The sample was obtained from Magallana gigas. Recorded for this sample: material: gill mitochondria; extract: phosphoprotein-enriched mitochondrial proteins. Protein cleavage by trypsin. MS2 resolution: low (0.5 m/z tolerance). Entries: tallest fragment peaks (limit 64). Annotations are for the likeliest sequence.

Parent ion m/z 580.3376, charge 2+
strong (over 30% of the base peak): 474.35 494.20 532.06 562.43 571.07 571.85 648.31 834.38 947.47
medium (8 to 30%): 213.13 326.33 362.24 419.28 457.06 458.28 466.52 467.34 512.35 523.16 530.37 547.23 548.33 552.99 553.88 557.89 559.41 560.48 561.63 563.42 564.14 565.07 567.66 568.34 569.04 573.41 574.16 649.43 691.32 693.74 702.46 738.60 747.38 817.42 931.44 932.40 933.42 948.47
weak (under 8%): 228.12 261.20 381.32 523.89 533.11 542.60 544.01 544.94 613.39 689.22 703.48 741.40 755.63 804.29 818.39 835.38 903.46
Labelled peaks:
213.13,b2
261.20,y2
326.33,b3
419.28,y4
474.35,y9++
512.35,b5
523.89,y10++
547.23,y5
571.07,parent-H2O++
613.39,b6
648.31,y6
649.43,y6 M+1
741.40,b7
747.38,y7
817.42,y8-NH3
834.38,y8
835.38,y8 M+1
947.47,y9
948.47,y9 M+1
Peptide matches:
#1 IVISVTQTGNK (99%)
Modified residues: none; Formula: C50H90N14O17; Theoretical neutral mass: 1158.6608 Da; Error: -0.2 ppm; Bond coverage: 8 of 10; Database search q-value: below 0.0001